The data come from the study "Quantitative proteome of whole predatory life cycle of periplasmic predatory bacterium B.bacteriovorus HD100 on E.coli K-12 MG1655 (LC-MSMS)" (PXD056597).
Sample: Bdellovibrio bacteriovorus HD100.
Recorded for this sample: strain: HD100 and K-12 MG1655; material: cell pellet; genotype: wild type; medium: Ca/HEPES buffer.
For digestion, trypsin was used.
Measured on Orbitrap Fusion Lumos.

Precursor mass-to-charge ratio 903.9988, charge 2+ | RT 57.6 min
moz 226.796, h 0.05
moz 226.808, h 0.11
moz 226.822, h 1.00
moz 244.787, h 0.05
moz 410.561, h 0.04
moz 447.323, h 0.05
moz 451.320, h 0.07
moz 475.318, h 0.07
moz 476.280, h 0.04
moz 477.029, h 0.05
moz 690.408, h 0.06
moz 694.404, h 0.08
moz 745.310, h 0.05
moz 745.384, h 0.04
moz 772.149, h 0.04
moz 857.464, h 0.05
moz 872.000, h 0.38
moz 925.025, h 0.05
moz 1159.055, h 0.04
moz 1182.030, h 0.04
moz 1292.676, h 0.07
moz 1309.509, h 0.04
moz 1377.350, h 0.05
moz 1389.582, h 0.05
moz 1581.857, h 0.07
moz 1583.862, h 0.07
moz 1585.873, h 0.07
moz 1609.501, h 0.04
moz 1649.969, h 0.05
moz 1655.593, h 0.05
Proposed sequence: (+304.21)-GISQM(+15.99)IYGADK(+304.21)
Certainty: 90%
Modifications: a TMTpro tag on the N-terminus, oxidation on M5 and a TMTpro tag on K11 | Precursor error: -0.7 ppm | Share of listed intensity explained: 28% | Backbone bonds with an ion: 5 of 10 | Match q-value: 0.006 | Neutral mass: 1805.983 Da | Stretches of unproven order: G1-I2, S3-Q4, M5-I6, G8-D10
Assigned peaks:
- 872.000: prec-CH4SO++
- 694.404: y4
- 451.320: y1
- 1292.676: b10-CH4SO
- 475.318: b2
- 690.408: b4
- 447.323: a2
- 857.464: y5